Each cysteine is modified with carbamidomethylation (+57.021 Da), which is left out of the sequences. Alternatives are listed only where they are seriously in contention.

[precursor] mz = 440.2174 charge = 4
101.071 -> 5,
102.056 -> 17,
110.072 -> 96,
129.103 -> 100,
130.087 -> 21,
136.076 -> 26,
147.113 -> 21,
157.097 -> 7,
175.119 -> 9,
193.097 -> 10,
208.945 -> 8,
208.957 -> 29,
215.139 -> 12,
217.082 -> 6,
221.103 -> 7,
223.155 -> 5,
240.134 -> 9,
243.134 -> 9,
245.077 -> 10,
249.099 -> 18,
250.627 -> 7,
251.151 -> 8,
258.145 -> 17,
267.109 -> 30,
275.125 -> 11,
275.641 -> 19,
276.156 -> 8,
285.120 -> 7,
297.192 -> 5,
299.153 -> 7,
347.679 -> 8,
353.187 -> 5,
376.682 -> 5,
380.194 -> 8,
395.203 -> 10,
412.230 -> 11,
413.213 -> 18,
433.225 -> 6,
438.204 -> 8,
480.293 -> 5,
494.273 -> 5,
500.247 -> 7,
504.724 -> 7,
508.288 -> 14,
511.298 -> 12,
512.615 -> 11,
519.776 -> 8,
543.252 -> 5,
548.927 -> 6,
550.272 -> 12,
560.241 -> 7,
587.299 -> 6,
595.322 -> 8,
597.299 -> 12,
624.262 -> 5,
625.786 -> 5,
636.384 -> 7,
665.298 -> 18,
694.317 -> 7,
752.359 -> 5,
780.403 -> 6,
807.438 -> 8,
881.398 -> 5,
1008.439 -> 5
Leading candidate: LKEHLEDEVDHHEK, probability 99%
Elemental formula: C75H116N22O27; Mass error: +1.4 ppm; Backbone bonds with an ion: 10 of 13; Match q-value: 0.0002; Order not shown by the fragments: K2-E3, L5-E6, E8-V9
Annotation:
101.071 -> 5 none,
102.056 -> 17 immonium E,
110.072 -> 96 immonium H,
129.103 -> 100 y1-H2O,
130.087 -> 21 y1-NH3,
136.076 -> 26 none,
147.113 -> 21 y1,
157.097 -> 7 none,
175.119 -> 9 none,
193.097 -> 10 none,
208.945 -> 8 none,
208.957 -> 29 none,
215.139 -> 12 none,
217.082 -> 6 none,
221.103 -> 7 none,
223.155 -> 5 none,
240.134 -> 9 none,
243.134 -> 9 none,
245.077 -> 10 none,
249.099 -> 18 none,
250.627 -> 7 none,
251.151 -> 8 none,
258.145 -> 17 y2-H2O,
267.109 -> 30 none,
275.125 -> 11 none,
275.641 -> 19 y4^2,
276.156 -> 8 y2,
285.120 -> 7 none,
297.192 -> 5 none,
299.153 -> 7 none,
347.679 -> 8 none,
353.187 -> 5 none,
376.682 -> 5 none,
380.194 -> 8 EHL internal,
395.203 -> 10 y3-H2O,
412.230 -> 11 none,
413.213 -> 18 y3,
433.225 -> 6 b7^2,
438.204 -> 8 y7-H2O^2,
480.293 -> 5 a4,
494.273 -> 5 none,
500.247 -> 7 none,
504.724 -> 7 y8^2,
508.288 -> 14 b4,
511.298 -> 12 none,
512.615 -> 11 none,
519.776 -> 8 none,
543.252 -> 5 none,
548.927 -> 6 y13^3,
550.272 -> 12 y4,
560.241 -> 7 y9-H2O^2,
587.299 -> 6 none,
595.322 -> 8 none,
597.299 -> 12 none,
624.262 -> 5 none,
625.786 -> 5 y10^2,
636.384 -> 7 none,
665.298 -> 18 y5,
694.317 -> 7 y11^2,
752.359 -> 5 none,
780.403 -> 6 none,
807.438 -> 8 none,
881.398 -> 5 none,
1008.439 -> 5 y8

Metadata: The sample was prepared from Macrostomum lignano. Digestion: trypsin. Data were collected with HCD fragmentation on Q Exactive.